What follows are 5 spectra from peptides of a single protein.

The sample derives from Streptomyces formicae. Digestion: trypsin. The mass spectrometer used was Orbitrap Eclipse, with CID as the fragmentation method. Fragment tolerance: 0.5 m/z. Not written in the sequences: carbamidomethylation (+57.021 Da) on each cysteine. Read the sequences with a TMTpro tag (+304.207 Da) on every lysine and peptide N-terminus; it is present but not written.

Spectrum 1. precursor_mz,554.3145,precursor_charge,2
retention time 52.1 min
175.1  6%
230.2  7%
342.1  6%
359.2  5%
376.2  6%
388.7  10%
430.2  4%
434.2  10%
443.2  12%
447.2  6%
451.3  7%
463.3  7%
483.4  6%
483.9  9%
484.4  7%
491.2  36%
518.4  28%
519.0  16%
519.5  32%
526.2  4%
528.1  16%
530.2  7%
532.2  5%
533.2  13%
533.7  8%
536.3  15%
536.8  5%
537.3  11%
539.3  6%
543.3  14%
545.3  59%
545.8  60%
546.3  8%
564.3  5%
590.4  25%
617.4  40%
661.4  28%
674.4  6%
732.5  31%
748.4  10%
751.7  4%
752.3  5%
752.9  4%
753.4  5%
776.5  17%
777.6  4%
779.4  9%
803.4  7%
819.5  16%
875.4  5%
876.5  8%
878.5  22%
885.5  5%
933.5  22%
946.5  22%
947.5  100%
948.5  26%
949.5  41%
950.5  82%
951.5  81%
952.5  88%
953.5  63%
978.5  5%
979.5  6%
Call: WVAASNR
Confidence: very strong
Could also be: nothing close
Peak assignments: y1 = 175.1, y3-NH3 = 359.2, y3 = 376.2, y4-NH3 = 430.2, y4 = 447.2, a1 = 463.3, b1 = 491.2, y5 = 518.4, prec-H2O^2 = 545.8, b2 = 590.4, y6 = 617.4, b3 = 661.4, b4 = 732.5, b5 = 819.5, b6 = 933.5

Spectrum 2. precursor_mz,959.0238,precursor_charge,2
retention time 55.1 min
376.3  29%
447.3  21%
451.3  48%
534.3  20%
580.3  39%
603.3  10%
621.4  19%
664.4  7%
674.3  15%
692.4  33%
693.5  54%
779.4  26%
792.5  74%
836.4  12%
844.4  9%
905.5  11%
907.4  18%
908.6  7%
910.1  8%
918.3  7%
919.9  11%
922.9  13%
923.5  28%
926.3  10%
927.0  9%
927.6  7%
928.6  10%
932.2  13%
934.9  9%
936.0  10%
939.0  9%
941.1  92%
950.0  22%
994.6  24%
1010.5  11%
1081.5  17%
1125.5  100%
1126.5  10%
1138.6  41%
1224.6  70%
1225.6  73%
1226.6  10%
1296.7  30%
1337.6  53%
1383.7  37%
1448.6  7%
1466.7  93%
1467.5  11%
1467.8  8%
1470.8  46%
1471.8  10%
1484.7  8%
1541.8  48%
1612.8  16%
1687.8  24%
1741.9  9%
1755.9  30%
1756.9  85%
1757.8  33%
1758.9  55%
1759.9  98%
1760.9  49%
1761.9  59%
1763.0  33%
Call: AASSASGSSDVLEK
Confidence: very strong
Could also be: nothing close
Peak assignments: b1 = 376.3, b2 = 447.3, y1 = 451.3, b3 = 534.3, y2 = 580.3, b4-H2O = 603.3, b4 = 621.4, a5 = 664.4, b5-H2O = 674.3, b5 = 692.4, y3 = 693.5, b6 = 779.4, y4 = 792.5, b7 = 836.4, y5 = 907.4, y5+i = 908.6, b8 = 923.5, prec-H2O^2 = 950.0, y6 = 994.6, b9 = 1010.5, y7 = 1081.5, b10 = 1125.5, b10+i = 1126.5, y8 = 1138.6, b11 = 1224.6, y9 = 1225.6, y9+i = 1226.6, y10 = 1296.7, b12 = 1337.6, y11 = 1383.7, b13-H2O = 1448.6, b13 = 1466.7, y12 = 1470.8, y12+i = 1471.8, y13 = 1541.8

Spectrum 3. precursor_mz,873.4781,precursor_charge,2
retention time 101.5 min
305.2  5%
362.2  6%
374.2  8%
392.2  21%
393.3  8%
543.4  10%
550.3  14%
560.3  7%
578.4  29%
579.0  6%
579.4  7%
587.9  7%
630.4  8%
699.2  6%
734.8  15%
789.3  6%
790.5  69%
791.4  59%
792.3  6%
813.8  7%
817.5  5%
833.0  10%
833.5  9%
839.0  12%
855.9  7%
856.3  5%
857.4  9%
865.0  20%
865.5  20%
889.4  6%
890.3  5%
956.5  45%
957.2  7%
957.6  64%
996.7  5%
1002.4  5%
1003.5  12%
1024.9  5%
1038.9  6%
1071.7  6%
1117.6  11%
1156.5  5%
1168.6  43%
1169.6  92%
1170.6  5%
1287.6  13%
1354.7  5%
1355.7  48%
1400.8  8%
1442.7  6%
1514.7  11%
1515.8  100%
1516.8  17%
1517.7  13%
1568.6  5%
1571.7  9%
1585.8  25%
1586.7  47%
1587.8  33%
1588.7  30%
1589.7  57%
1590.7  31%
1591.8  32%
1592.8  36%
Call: SWPDVLNGLLDGR
Confidence: very strong
Could also be: nothing close
Peak assignments: b1 = 392.2, a2 = 550.3, b2-H2O = 560.3, b2 = 578.4, y6 = 630.4, b4 = 790.5, y8 = 857.4, b5 = 889.4, y9 = 956.5, y10 = 1071.7, b8-NH3 = 1156.5, y11 = 1168.6, y12 = 1354.7, b11 = 1514.7, b12 = 1571.7

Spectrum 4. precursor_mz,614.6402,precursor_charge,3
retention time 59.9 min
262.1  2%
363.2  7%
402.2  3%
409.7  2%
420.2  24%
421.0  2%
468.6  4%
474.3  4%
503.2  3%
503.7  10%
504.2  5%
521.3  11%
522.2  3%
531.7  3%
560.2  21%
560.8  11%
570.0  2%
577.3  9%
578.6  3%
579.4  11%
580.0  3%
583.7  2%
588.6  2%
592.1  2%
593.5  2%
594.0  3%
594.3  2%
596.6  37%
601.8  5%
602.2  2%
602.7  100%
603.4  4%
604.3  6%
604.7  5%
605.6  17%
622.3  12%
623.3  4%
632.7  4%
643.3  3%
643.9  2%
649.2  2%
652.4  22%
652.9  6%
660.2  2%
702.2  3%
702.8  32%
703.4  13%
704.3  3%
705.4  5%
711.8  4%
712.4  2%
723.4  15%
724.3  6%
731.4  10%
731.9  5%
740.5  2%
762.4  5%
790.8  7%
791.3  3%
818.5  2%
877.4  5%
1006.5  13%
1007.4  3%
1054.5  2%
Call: GDDGLDELTTTGTSR
Confidence: very strong
Could also be: nothing close
Peak assignments: y2 = 262.1, y3 = 363.2, y4-H2O = 402.2, y4 = 420.2, b7^2 = 503.7, y5 = 521.3, y5+i = 522.2, b8^2 = 560.2, y6 = 622.3, y6+i = 623.3, b4 = 649.2, b10-H2O^2 = 652.4, b11-H2O^2 = 702.8, b11^2 = 711.8, y7 = 723.4, y7+i = 724.3, b12-H2O^2 = 731.4, b5 = 762.4, b6 = 877.4, b7 = 1006.5, b7+i = 1007.4

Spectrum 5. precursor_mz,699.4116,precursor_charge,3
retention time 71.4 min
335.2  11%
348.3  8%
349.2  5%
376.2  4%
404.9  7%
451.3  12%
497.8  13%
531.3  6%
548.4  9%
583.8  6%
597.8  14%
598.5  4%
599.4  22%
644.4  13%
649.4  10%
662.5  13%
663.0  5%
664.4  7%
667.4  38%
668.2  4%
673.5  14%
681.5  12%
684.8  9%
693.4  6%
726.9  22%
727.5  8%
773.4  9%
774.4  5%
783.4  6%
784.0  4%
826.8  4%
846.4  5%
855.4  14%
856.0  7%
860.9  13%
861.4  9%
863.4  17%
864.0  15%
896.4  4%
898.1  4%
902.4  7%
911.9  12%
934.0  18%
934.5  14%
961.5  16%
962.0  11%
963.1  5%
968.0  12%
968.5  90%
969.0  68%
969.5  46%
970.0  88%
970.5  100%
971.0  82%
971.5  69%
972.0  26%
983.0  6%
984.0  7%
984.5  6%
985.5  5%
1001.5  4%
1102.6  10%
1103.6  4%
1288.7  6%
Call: AKGETVEEISGLVR
Confidence: very strong
Could also be: nothing close
Peak assignments: a1 = 348.3, b1 = 376.2, b2^2 = 404.9, b4^2 = 497.8, y5 = 531.3, b5^2 = 548.4, b6^2 = 597.8, y6 = 644.4, b7^2 = 662.5, b8^2 = 726.9, y7 = 773.4, y7+i = 774.4, b9^2 = 783.4, b10^2 = 826.8, b11-H2O^2 = 846.4, b11^2 = 855.4, y13^2 = 860.9, y8 = 902.4, b12^2 = 911.9, b13^2 = 961.5, y9 = 1001.5, y10 = 1102.6, y10+i = 1103.6, y12 = 1288.7

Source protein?
Anthranilate phosphoribosyltransferase (trpD, A0A291Q5S6).

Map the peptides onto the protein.
SWPDVLNGLLDGR (16-28), AKGETVEEISGLVR (61-74), AASSASGSSDVLEK (127-140), GDDGLDELTTTGTSR (233-247), WVAASNR (348-354).

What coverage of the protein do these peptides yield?
Coverage 18% (63/354 residues).